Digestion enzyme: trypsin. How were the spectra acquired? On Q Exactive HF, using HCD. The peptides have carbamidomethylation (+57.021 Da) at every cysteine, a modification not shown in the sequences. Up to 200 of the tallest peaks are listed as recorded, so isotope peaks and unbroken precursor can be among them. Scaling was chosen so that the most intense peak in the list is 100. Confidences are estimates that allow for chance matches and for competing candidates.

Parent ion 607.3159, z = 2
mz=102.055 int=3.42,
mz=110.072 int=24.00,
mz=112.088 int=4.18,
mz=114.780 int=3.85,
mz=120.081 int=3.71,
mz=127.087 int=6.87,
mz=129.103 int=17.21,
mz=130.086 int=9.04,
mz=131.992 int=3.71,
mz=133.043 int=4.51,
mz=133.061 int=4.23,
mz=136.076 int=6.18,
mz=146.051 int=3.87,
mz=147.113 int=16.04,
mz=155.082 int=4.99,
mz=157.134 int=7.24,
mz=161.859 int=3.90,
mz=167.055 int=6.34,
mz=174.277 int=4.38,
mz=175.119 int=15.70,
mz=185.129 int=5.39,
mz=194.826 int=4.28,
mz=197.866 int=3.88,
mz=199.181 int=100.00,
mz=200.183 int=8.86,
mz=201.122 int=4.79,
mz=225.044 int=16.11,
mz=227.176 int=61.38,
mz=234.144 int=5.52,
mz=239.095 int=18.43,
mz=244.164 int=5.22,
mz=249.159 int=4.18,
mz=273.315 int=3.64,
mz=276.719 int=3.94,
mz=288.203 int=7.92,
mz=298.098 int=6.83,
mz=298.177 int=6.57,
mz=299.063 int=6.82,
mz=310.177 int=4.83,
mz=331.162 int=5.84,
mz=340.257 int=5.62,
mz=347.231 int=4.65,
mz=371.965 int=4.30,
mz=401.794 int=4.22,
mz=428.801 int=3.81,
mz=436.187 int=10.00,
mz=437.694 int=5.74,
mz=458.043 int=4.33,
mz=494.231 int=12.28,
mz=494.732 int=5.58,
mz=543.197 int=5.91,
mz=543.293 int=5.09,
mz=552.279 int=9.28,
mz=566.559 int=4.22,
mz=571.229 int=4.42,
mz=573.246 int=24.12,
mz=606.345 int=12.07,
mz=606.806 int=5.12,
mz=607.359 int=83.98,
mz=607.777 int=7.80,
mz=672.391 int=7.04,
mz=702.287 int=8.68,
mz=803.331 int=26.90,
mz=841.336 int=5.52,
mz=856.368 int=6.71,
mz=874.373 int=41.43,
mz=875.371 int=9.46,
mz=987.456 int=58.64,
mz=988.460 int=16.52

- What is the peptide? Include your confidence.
  IIIATEHCEK (very high)

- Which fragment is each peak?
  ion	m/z
imm E	102.055
imm H	110.072
y1-H2O	129.103
y1-NH3	130.086
imm C(cam)	133.043
y1	147.113
int(IA-CO)	157.134
int(IA)	185.129
a2	199.181
a2 iso1	200.183
b2	227.176
int(HC)	298.098
b3	340.257
y3	436.187
y7^2	437.694
y8^2	494.231
y8^2 iso1	494.732
y4	573.246
y5	702.287
y6	803.331
y7-H2O	856.368
y7	874.373
y7 iso1	875.371
y8	987.456
y8 iso1	988.460

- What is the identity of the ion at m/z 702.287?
  The peak at m/z 702.287 comes from y5, that is, the last 5 residues (EHCEK), charge 1+.

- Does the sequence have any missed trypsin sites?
  There are none.